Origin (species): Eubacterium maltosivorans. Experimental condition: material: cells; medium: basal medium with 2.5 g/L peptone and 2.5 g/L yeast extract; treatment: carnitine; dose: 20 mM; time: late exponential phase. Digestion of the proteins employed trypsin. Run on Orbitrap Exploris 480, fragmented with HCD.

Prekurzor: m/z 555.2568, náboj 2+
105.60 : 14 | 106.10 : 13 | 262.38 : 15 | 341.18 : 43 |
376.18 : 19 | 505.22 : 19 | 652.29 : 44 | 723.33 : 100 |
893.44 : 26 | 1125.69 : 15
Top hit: ESGIAFENDK
Posterior probability: 99%
Molecular formula: C47H72N12O19
Calculated mass: 1108.5037 Da
Mass error: -4.2 ppm
Explained intensity: 68%
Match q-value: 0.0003
Protein: Trimethylamine methyltransferase (CPZ25_014370, A0A4P9CC87)
Neutral mass: 1108.499 Da
Residues the ladder does not order: E1-S2, G3-I4, N8-K10
Explained peaks:
105.60 : 14 (n/a) | 106.10 : 13 (n/a) | 262.38 : 15 (n/a) | 341.18 : 43 (n/a) |
376.18 : 19 (y3) | 505.22 : 19 (y4) | 652.29 : 44 (y5) | 723.33 : 100 (y6) |
893.44 : 26 (y8) | 1125.69 : 15 (n/a)